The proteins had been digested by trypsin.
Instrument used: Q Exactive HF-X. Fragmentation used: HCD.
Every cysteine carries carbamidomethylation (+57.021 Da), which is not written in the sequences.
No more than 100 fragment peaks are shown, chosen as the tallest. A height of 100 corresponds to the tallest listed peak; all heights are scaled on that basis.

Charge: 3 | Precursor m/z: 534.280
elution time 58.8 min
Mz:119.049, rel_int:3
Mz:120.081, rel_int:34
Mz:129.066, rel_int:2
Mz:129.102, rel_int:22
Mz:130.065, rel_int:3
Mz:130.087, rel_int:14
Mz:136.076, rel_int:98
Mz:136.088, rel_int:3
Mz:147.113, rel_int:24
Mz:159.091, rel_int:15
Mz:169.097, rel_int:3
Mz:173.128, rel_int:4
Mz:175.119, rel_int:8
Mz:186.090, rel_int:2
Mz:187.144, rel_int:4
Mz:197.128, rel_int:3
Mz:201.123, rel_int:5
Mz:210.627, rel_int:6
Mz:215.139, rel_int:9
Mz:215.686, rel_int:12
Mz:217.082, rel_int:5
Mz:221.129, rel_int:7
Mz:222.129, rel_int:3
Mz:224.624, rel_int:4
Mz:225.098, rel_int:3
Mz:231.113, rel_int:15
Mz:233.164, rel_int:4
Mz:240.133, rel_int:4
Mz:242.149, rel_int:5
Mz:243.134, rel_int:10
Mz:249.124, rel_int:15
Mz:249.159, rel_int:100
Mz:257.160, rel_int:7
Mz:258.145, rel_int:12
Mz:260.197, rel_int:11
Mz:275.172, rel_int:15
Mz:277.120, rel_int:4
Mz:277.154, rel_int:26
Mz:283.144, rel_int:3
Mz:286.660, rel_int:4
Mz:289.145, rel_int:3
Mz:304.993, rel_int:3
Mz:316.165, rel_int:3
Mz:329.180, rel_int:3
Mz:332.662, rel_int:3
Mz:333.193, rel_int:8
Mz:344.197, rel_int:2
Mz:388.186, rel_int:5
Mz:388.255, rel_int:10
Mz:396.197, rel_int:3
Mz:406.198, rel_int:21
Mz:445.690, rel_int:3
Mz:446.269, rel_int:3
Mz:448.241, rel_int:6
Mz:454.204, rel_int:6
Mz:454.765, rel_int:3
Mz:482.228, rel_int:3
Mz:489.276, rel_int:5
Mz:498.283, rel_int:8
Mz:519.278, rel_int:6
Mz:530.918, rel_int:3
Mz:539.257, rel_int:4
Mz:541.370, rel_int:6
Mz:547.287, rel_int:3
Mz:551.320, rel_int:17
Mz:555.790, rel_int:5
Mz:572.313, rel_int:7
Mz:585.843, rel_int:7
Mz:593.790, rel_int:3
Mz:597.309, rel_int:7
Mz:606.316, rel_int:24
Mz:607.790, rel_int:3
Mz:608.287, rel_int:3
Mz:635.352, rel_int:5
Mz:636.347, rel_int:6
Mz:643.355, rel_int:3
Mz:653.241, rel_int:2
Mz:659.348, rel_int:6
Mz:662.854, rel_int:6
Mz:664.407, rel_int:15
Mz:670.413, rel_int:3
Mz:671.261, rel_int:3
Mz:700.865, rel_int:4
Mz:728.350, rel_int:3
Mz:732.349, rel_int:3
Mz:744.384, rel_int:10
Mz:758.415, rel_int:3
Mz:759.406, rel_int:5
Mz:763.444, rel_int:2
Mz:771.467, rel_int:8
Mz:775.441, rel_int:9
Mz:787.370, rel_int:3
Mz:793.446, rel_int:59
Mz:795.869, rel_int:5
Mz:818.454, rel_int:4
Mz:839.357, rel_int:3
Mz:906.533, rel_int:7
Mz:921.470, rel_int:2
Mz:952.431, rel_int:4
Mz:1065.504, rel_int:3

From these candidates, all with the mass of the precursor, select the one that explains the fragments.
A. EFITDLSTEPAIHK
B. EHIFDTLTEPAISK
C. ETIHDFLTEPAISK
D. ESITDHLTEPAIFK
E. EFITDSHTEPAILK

E. Per candidate, the matched b and y ions number 6 for A, 1 for B, 1 for C, 3 for D and 12 for E.

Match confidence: very high
Matched peaks: 147.113 y1; 260.197 y2; 187.144 y3++; 541.370 y5; 670.413 y6; 771.467 y7; 454.765 y8++; 498.283 y9++; 555.790 y10++; 606.316 y11++; 662.854 y12++; 277.120 b2; 129.102 y1-H2O; 130.087 y1-NH3; 489.276 y9-H2O++; 547.287 y10-NH3++; 597.309 y11-H2O++; 249.124 a2; 120.081 immonium F